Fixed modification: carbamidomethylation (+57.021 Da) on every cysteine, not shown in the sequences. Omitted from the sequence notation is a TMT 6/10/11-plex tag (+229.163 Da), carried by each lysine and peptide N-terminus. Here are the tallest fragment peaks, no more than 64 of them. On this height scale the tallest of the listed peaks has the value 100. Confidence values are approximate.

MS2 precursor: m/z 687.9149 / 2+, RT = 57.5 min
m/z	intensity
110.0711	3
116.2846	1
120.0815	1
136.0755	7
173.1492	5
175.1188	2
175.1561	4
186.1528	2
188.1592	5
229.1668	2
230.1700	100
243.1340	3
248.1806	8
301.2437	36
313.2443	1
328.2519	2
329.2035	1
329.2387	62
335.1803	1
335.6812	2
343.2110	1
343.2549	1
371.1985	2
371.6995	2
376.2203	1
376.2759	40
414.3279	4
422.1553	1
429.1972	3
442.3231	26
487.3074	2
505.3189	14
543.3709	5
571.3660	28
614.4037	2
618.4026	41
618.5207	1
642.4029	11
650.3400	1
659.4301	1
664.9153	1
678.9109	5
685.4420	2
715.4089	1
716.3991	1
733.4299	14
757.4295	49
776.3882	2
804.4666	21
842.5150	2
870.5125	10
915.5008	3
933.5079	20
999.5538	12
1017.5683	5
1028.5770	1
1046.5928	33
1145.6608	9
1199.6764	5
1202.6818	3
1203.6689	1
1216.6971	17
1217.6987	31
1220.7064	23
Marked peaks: 376.2759 (y1), 505.3189 (y2), 618.4026 (y3), 733.4299 (y4), 804.4666 (y5), 933.5079 (y6), 1046.5928 (y7), 329.2387 (b1), 442.3231 (b2), 571.3660 (b3), 642.4029 (b4), 757.4295 (b5), 870.5125 (b6), 999.5538 (b7), 487.3074 (y2-H2O), 716.3991 (y4-NH3), 915.5008 (y6-H2O), 1028.5770 (y7-H2O), 301.2437 (a1), 414.3279 (a2), 543.3709 (a3), 614.4037 (a4), 842.5150 (a6), 678.9109 (prec-H2O^2), 243.1340 (int. IE), 429.1972 (int. IEAD), 230.1700 (tag ion)
Best candidate: VIEADLEK
Probability: 0.99
PTMs: only the fixed ones | Theoretical neutral mass: 1373.8172 Da | Matched intensity: 77% | Backbone bonds with an ion: 7 of 7 | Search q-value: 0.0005 | From protein: Zinc transporter ZIP3 (Slc39a3, Q99K24) | Protein positions: 29-36 | Species: Mus musculus | Neutral mass: 1373.815 Da

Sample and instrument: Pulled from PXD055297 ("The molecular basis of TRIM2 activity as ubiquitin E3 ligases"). The study covers Homo sapiens and Mus musculus. Digest: trypsin. Fragment ions were generated by HCD.